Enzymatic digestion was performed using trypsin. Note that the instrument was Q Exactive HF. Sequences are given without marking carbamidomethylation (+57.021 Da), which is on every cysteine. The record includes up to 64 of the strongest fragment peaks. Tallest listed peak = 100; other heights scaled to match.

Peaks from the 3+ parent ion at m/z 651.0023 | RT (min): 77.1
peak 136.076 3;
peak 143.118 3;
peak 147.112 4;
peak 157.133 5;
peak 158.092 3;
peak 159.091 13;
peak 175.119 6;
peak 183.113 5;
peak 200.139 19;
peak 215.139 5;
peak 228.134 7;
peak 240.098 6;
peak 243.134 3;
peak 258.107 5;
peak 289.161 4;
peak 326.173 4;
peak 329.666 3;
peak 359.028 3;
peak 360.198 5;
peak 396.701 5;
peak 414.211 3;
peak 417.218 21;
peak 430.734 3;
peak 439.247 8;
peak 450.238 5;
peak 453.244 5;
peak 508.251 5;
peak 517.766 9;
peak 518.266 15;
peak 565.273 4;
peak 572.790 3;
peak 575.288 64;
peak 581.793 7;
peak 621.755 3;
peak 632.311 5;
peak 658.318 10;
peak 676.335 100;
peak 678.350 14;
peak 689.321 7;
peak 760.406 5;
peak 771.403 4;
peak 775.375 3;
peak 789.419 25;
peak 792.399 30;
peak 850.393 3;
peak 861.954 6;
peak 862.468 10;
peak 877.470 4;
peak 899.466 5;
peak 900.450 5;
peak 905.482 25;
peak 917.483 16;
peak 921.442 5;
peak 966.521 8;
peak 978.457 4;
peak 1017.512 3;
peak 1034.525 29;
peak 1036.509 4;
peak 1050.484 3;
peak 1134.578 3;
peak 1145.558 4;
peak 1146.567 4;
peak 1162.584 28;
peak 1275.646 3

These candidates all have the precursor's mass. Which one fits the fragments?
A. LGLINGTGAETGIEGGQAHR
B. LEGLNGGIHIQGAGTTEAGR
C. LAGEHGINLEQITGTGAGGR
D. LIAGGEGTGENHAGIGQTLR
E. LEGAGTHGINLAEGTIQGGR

C
Matches among the b and y ions: 1 for A, 3 for B, 20 for C, 1 for D and 6 for E.

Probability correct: 99%
Ions assigned: y1 at 175.119, y3 at 289.161, y4 at 360.198, y5 at 417.218, y6 at 518.266, y7 at 575.288, y8 at 676.335, y9 at 789.419, y10 at 917.483, b5 at 508.251, b6 at 565.273, b7 at 678.350, b8 at 792.399, b8(2+) at 396.701, b9 at 905.482, b9(2+) at 453.244, b10 at 1034.525, b10(2+) at 517.766, b11 at 1162.584, b11(2+) at 581.793, y1-NH3 at 158.092, y8-H2O at 658.318, y8-H2O(2+) at 329.666, y9-H2O at 771.403, y10-H2O at 899.466, y10-NH3 at 900.450, y10-H2O(2+) at 450.238, b8-NH3 at 775.375, b11-NH3 at 1145.558, b11-H2O(2+) at 572.790, a2 at 157.133, internal IN-CO at 200.139, internal IT at 215.139, internal IN at 228.134, internal EQ-H2O at 240.098, internal LE at 243.134, internal EQ at 258.107, b11-NH3 isotope at 1146.567